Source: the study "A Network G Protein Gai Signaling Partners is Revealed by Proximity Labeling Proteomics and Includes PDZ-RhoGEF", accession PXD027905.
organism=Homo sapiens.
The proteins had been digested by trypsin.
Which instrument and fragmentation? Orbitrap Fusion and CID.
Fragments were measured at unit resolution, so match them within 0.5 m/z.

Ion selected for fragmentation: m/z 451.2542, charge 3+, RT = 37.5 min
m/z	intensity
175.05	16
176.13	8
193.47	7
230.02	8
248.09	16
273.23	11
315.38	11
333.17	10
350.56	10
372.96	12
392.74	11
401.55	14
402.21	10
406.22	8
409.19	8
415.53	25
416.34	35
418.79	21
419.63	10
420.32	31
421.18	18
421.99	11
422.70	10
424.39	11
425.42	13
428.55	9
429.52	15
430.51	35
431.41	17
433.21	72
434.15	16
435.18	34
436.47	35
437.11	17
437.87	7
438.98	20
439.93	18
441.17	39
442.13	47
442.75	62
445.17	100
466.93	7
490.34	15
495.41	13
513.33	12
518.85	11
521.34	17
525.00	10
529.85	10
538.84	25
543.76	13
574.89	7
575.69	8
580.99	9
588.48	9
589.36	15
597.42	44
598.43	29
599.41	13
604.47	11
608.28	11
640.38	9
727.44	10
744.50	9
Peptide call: [+229.1629]-RLSASSTGSTR 98%
PTMs: a TMT 6/10/11-plex tag on the N-terminus
Elemental formula: C51[13C]4H99N18[15N]O20
Theoretical neutral mass: 1350.7418 Da
Precursor mass error: -0.8 ppm
Matched intensity: 16%
Protein match: Breast cancer anti-estrogen resistance protein 1 (BCAR1, P56945)
Protein positions: 426-436
Taxon: Homo sapiens
Stretches of unproven order: R1-S5
Fragment ions:
175.05	16	y1
176.13	8	unknown
193.47	7	unknown
230.02	8	unknown
248.09	16	unknown
273.23	11	unknown
315.38	11	unknown
333.17	10	unknown
350.56	10	unknown
372.96	12	b5 2+
392.74	11	unknown
401.55	14	unknown
402.21	10	unknown
406.22	8	unknown
409.19	8	unknown
415.53	25	unknown
416.34	35	b6 2+
418.79	21	unknown
419.63	10	unknown
420.32	31	y4
421.18	18	unknown
421.99	11	unknown
422.70	10	unknown
424.39	11	unknown
425.42	13	unknown
428.55	9	unknown
429.52	15	unknown
430.51	35	unknown
431.41	17	unknown
433.21	72	unknown
434.15	16	unknown
435.18	34	unknown
436.47	35	unknown
437.11	17	unknown
437.87	7	unknown
438.98	20	unknown
439.93	18	unknown
441.17	39	unknown
442.13	47	unknown
442.75	62	unknown
445.17	100	unknown
466.93	7	b7 2+
490.34	15	unknown
495.41	13	b8 2+
513.33	12	unknown
518.85	11	unknown
521.34	17	y5
525.00	10	unknown
529.85	10	unknown
538.84	25	b9 2+
543.76	13	unknown
574.89	7	unknown
575.69	8	unknown
580.99	9	unknown
588.48	9	unknown
589.36	15	b10 2+
597.42	44	unknown
598.43	29	unknown
599.41	13	unknown
604.47	11	unknown
608.28	11	y6
640.38	9	unknown
727.44	10	unknown
744.50	9	b5